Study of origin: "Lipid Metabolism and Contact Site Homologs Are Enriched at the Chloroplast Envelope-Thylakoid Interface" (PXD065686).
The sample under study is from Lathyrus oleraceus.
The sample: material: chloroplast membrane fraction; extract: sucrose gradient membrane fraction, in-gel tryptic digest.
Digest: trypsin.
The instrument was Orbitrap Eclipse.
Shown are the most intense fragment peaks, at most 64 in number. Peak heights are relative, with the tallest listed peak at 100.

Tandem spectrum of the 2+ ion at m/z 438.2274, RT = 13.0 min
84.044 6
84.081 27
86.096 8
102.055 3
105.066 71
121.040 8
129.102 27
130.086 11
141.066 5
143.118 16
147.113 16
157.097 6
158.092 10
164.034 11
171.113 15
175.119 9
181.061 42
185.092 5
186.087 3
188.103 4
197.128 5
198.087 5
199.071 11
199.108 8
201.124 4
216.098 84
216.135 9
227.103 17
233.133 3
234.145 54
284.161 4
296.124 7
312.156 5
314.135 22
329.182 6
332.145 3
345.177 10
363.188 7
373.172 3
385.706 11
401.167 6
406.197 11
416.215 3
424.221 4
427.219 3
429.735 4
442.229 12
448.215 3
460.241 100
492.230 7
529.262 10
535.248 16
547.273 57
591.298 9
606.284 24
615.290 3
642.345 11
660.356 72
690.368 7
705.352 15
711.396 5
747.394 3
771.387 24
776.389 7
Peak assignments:
m/z 84.044: imm. E-H2O
m/z 84.081: imm. K-NH3
m/z 86.096: imm. L/I
m/z 102.055: imm. E
m/z 129.102: y1-H2O+
m/z 130.086: y1-NH3+
m/z 147.113: y1+
m/z 157.097: int SP-CO
m/z 185.092: int SP
m/z 188.103: a2+
m/z 198.087: b2-H2O+
m/z 199.071: b2-NH3+
m/z 199.108: int PE-CO
m/z 201.124: int LS
m/z 216.098: b2+
m/z 216.135: y2-H2O+
m/z 227.103: int PE
m/z 234.145: y2+
m/z 296.124: int SPE-H2O
m/z 312.156: b3-NH3+
m/z 314.135: int SPE
m/z 329.182: b3+
m/z 345.177: y3-H2O+
m/z 363.188: y3+
m/z 385.706: y7-H2O++
m/z 401.167: int SPES
m/z 416.215: b4+
m/z 427.219: int LSPE
m/z 442.229: y4-H2O+
m/z 460.241: y4+
m/z 529.262: y5-H2O+
m/z 547.273: y5+
m/z 642.345: y6-H2O+
m/z 660.356: y6+
m/z 771.387: y7-NH3+
Candidate peptides: {"SQLSPESK": "99%"}
Elemental formula: C36H62N10O15; Monoisotopic mass: 874.4396 Da; Error: +0.7 ppm; Explained intensity: 67%; From protein: Rhodanese-like domain-containing protein 9 (KIW84_032379, A0A9D5AYL7); Residues: 131-138; Stretches of unproven order: S1-Q2